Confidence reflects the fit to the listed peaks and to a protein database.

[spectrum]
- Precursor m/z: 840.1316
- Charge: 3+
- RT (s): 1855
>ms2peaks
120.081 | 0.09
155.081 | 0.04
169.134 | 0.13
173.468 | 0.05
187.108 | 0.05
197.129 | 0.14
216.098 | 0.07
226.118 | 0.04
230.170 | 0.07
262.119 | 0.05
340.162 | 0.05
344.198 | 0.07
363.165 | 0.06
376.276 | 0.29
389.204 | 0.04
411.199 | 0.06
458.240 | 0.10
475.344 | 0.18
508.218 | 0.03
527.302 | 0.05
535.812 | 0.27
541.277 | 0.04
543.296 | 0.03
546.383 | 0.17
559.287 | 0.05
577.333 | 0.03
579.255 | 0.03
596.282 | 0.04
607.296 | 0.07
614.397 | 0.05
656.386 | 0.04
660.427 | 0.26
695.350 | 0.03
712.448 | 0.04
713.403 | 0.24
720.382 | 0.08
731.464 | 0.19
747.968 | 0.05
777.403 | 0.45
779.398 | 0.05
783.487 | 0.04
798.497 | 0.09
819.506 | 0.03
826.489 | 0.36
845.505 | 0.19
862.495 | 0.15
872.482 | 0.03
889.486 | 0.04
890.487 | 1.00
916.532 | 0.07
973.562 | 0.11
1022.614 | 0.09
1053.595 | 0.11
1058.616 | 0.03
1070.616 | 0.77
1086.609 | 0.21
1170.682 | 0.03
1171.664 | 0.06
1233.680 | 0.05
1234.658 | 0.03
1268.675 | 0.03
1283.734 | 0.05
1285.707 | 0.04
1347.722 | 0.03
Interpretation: [TMT6plex]-M[Oxidation]TELGIPVFNTPGANANAVK[TMT6plex] [very strong]
PTMs: a TMT 6/10/11-plex tag on the N-terminus, oxidation on M1 and a TMT 6/10/11-plex tag on K20 | Elemental formula: C106[13C]8H186N26[15N]2O33S | Precursor error: +2.5 ppm | Share of listed intensity explained: 88% | Cleavages seen: 15 of 19 | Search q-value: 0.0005 | Precursor neutral mass: 2517.373 Da | Order not shown by the fragments: M1-E3, P7-V8, G13-A14
Annotated peaks: 376.276 y1 | 475.344 y2 | 546.383 y3 | 660.427 y4 | 731.464 y5 | 845.505 y6 | 973.562 y8 | 1070.616 y9 | 535.812 y9^2 | 1171.664 y10 | 1285.707 y11 | 607.296 b3 | 720.382 b4 | 777.403 b5 | 890.487 b6 | 1086.609 b8 | 1233.680 b9 | 1347.722 b10 | 1053.595 y9-NH3 | 527.302 y9-NH3^2 | 577.333 y10-H2O^2 | 1268.675 y11-NH3 | 862.495 y15-H2O^2 | 543.296 b3-CH4SO | 656.386 b4-CH4SO | 713.403 b5-CH4SO | 826.489 b6-CH4SO | 872.482 b6-H2O | 1022.614 b8-CH4SO | 1058.616 a8 | 155.081 internal PG | 169.134 internal PV-CO | 197.129 internal PV | 216.098 internal NT | 226.118 internal PGA | 262.119 internal FN | 340.162 internal PGAN | 344.198 internal PVF | 363.165 internal FNT | 411.199 internal PGANA | 458.240 internal PVFN | 559.287 internal PVFNT | 120.081 imm. F | 230.170 cleaved tag

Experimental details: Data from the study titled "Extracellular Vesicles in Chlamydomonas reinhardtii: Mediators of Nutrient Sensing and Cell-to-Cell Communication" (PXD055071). Sampled organism(s): Chlamydomonas reinhardtii. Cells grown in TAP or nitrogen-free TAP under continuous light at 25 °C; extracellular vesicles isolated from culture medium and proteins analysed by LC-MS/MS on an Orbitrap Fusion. Sample details: material: extracellular vesicles from culture medium. Enzyme used for proteolysis: trypsin. Data were collected with HCD fragmentation on Orbitrap Fusion.